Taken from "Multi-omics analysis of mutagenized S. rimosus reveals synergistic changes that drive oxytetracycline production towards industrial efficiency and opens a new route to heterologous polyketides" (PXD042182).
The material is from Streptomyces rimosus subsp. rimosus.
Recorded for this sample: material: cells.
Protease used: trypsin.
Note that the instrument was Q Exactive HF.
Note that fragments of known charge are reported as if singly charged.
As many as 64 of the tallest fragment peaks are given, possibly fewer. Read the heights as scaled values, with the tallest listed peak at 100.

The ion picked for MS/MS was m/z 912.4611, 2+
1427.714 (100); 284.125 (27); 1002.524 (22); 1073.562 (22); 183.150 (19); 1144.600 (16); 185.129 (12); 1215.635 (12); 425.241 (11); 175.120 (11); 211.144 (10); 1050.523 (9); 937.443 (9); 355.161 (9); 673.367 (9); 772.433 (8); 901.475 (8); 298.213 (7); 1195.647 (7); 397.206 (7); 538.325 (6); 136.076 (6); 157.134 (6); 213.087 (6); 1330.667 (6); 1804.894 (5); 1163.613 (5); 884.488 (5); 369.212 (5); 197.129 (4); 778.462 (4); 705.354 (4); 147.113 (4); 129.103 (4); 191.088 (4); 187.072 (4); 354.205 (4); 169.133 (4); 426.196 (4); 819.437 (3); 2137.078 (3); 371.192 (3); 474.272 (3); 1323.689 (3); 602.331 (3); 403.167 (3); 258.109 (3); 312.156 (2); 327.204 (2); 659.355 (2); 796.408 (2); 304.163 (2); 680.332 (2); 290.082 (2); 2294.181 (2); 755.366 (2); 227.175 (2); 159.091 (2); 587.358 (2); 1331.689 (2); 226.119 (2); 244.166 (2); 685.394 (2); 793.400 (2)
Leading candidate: GEPLPDAAATEVAQAVER 0.99
Modified residues: none
Molecular formula: C77H126N22O29
Precursor mass error: +0.8 ppm
Cleavages seen: 15 of 17
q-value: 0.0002
Organism: Streptomyces rimosus
Residues the ladder does not order: G1-E2, A15-V16
Fragment ions:
175.120 → y(1) +R
304.163 → y(2) +E
474.272 → y(4) +AV
602.331 → y(5) +Q
673.367 → y(6) +A
772.433 → y(7) +V
901.475 → y(8) +E
1002.524 → y(9) +T
1073.562 → y(10) +A
1144.600 → y(11) +A
1215.635 → y(12) +A
1330.667 → y(13) +D
1427.714 → y(14) +P
819.437 → y(16)²⁺ +PL
187.072 → b(2) +GE
284.125 → b(3) +P
397.206 → b(4) +L
680.332 → b(7) +PDA
705.354 → y(14)-H2O²⁺
369.212 → a(4)
183.150 → int PL-CO
211.144 → int PL
213.087 → int PD
258.109 → int DAA
355.161 → int PDAA